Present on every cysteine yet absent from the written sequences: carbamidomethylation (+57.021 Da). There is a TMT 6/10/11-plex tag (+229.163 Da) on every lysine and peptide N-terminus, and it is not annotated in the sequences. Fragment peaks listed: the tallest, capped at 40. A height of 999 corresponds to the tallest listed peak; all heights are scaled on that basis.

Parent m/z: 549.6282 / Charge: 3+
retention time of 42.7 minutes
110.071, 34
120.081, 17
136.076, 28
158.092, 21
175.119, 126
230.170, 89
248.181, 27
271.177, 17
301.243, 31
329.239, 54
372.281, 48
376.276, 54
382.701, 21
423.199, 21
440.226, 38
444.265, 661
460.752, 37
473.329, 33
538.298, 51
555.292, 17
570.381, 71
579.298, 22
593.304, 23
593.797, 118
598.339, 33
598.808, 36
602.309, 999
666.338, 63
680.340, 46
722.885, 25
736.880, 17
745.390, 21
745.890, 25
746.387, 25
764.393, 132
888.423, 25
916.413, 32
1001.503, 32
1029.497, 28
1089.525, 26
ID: VDPGERPESYLR (very high)
Mass error: +0.1 ppm | Intensity explained: 82% | Cleavages seen: 9 of 11 | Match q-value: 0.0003 | Neutral mass: 1645.863 Da | Order not shown by the fragments: P3-G4, P7-E8
Labelled peaks: 136.076 is immonium Y; 158.092 is y1-17; 175.119 is y1; 230.170 is tag ion; 271.177 is y2-17; 301.243 is a1; 329.239 is b1; 382.701 is y6(2+); 440.226 is PGER internal; 444.265 is b2; 460.752 is y7(2+); 538.298 is y4; 555.292 is b8(2+); 593.304 is y10-18(2+); 593.797 is y10-17(2+); 598.339 is b4; 598.808 is b9(2+); 602.309 is y10(2+); 680.340 is b10(2+); 736.880 is b11(2+); 746.387 is y6-18; 764.393 is y6; 1089.525 is y9-17

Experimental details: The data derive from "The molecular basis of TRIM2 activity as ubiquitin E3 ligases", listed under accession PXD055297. The study covers Homo sapiens and Mus musculus. Sample details: method: TMT isobaric labelling, high pH reversed-phase fractionation, nanoLC-MS/MS DDA; fraction: fraction 7. The proteins were cleaved with trypsin. The fragmentation method was HCD.